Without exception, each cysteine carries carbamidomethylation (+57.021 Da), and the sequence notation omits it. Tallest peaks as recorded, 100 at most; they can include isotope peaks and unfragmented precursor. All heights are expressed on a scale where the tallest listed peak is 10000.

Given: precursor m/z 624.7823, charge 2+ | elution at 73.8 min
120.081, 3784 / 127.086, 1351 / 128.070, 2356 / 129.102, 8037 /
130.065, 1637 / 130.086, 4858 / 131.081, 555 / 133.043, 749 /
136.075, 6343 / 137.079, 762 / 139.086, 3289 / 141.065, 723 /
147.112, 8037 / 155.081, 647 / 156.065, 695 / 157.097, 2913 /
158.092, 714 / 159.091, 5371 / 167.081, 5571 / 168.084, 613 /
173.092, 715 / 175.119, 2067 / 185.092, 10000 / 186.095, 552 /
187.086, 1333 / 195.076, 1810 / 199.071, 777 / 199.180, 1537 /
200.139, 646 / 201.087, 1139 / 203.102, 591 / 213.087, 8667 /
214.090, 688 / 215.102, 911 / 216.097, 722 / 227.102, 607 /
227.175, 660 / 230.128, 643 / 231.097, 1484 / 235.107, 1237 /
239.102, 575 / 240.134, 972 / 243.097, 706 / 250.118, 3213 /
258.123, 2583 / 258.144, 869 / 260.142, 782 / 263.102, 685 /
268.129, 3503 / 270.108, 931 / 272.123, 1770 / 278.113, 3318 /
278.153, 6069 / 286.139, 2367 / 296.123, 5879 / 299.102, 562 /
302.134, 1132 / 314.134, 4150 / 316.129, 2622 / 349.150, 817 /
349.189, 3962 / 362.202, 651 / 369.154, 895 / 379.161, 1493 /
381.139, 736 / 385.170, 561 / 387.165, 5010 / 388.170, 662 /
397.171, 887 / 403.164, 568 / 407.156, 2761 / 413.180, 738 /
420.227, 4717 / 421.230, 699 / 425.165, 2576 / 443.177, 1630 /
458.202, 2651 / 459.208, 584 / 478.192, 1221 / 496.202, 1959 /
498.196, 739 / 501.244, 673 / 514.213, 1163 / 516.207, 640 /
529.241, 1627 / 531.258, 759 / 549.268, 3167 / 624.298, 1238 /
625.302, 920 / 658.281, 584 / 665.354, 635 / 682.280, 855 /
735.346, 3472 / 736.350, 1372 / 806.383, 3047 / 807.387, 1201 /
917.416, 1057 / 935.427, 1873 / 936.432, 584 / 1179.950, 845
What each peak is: 128.070 (a1+); 129.102 (y1-H2O+); 130.086 (y1-NH3+); 147.112 (y1+); 156.065 (b1+); 159.091 (imm W); 173.092 (int. EA-CO); 185.092 (a2+); 186.095 (a2+ isotope); 195.076 (b2-H2O+); 201.087 (int. EA); 203.102 (int. TE-CO); 213.087 (b2+); 214.090 (b2+ isotope); 230.128 (int. AW-CO); 231.097 (int. TE); 258.123 (int. AW); 260.142 (y2-H2O+); 272.123 (int. EAA); 278.153 (y2+); 286.139 (a3+); 296.123 (b3-H2O+); 302.134 (int. TEA); 314.134 (b3+); 316.129 (int. WE); 349.189 (y3+); 369.154 (int. EAW-H2O); 387.165 (int. EAW); 388.170 (int. EAW isotope); 403.164 (int. EAAM); 420.227 (y4+); 421.230 (y4+ isotope); 425.165 (b4-H2O+); 443.177 (b4+); 458.202 (int. AWEA); 459.208 (int. AWEA isotope); 496.202 (b5-H2O+); 514.213 (b5+); 516.207 (int. EAWE); 531.258 (y5-H2O+); 549.268 (y5+); 682.280 (b6-H2O+); 735.346 (y6+); 736.350 (y6+ isotope); 806.383 (y7+); 807.387 (y7+ isotope); 917.416 (y8-H2O+); 935.427 (y8+); 936.432 (y8+ isotope)
Peptide matches: {"(+26.02)-EGTEAWEAAMK": "90%"}
Error: +0.6 ppm; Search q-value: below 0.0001; Organism: Homo sapiens

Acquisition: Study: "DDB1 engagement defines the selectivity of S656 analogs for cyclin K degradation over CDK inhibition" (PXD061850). The sample was taken from Homo sapiens. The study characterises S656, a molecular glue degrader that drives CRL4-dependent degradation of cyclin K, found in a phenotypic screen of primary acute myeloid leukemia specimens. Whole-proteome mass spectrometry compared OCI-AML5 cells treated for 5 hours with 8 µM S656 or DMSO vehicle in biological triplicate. Enzymatic digestion was performed using trypsin. The fragmentation method was HCD, and the measurements were made on Q Exactive HF.